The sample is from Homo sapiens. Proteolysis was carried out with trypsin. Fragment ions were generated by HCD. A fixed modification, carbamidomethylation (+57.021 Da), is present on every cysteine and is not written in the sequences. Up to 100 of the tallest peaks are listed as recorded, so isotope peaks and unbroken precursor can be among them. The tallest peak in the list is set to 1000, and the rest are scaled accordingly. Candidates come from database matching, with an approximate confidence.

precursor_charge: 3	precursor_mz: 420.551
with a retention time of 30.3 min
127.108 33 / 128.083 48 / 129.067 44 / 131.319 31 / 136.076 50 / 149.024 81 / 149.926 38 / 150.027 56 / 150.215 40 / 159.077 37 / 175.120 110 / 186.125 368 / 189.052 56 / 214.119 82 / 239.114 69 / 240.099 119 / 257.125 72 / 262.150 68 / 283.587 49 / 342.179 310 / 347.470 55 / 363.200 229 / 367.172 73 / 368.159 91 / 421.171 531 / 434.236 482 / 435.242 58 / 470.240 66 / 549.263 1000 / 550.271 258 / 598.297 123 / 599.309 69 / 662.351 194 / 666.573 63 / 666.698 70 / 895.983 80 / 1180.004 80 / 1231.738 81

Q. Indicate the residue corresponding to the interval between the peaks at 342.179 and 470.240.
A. The two peaks differ by 128.061; this matches glutamine (Q), residue mass 128.059.

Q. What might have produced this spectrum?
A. NVQQQLDATSR (high)

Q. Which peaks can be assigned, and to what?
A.
549.26 → y5
434.24 → y4
186.13 → a2
342.18 → b3
550.27 → y5 iso1
363.20 → y3
662.35 → y6
598.30 → b5
175.12 → y1
214.12 → b2
257.13 → internal QQ
262.15 → y2
470.24 → b4
435.24 → y4 iso1

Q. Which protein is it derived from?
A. TIMELESS-interacting protein (TIPIN, Q9BVW5), residues 285 to 295.